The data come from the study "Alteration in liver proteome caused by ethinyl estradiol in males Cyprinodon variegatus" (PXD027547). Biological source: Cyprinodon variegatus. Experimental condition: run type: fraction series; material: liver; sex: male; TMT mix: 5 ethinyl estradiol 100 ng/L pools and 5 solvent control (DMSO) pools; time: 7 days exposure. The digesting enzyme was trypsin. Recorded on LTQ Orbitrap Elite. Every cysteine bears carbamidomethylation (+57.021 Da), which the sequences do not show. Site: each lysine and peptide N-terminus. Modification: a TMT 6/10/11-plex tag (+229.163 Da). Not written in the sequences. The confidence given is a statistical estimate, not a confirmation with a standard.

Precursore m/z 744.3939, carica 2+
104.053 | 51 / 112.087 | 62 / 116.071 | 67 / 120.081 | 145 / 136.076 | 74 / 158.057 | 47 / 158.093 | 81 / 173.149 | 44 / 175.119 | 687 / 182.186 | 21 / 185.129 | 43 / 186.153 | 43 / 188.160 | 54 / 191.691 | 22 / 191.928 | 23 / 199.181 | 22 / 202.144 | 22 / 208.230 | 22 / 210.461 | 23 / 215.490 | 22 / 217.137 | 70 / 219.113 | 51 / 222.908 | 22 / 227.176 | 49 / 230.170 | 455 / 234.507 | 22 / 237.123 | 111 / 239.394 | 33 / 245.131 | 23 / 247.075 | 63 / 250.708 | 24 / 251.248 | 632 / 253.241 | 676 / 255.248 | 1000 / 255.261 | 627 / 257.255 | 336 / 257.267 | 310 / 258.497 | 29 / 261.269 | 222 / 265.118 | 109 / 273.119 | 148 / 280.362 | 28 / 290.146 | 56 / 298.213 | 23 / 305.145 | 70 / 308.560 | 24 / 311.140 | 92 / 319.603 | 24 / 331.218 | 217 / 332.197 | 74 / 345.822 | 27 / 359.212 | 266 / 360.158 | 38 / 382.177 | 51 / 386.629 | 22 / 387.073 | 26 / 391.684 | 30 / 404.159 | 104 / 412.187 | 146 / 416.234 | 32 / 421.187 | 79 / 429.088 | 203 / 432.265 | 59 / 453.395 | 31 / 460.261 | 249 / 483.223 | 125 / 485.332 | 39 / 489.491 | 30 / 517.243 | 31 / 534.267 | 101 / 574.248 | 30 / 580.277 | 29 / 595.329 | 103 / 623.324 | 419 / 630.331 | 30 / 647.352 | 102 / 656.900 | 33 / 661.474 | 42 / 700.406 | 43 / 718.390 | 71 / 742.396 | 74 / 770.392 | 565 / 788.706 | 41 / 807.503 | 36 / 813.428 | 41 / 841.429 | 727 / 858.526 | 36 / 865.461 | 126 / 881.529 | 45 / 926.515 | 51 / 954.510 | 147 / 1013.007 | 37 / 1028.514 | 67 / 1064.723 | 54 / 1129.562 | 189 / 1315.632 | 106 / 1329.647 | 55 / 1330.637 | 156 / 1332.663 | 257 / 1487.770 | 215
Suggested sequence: ETYFAILMDR
Estimated confidence: confident
Molecular formula: C65[13C]4H107N14[15N]O19S
Calculated mass: 1486.7693 Da
Explained intensity: 49%
Bonds covered: 9 of 9
Protein: Succinate--CoA ligase [GDP-forming] subunit beta, mitochondrial (SUCLG2, A0A3Q2C7K3)
Species: Cyprinodon variegatus
Order not fixed by the main ion series: none
Peak annotations:
| m/z | ion |
|---|---|
| 175.119 | y1 |
| 290.146 | y2 |
| 421.187 | y3 |
| 534.267 | y4 |
| 647.352 | y5 |
| 718.390 | y6 |
| 865.461 | y7 |
| 1028.514 | y8 |
| 1129.562 | y9 |
| 359.212 | b1 |
| 460.261 | b2 |
| 623.324 | b3 |
| 770.392 | b4 |
| 841.429 | b5 |
| 954.510 | b6 |
| 158.093 | y1-NH3 |
| 273.119 | y2-NH3 |
| 404.159 | y3-NH3 |
| 517.243 | y4-NH3 |
| 630.331 | y5-NH3 |
| 331.218 | a1 |
| 432.265 | a2 |
| 595.329 | a3 |
| 742.396 | a4 |
| 813.428 | a5 |
| 926.515 | a6 |
| 1487.770 | precursor |
| 298.213 | AIL internal |
| 332.197 | FAI internal |
| 360.158 | LMD internal |
| 382.177 | YFA internal |
| 412.187 | TYF internal |
| 483.223 | TYFA internal |
| 104.053 | immonium M |
| 112.087 | immonium R-NH3 |
| 120.081 | immonium F |
| 136.076 | immonium Y |
| 230.170 | tag ion |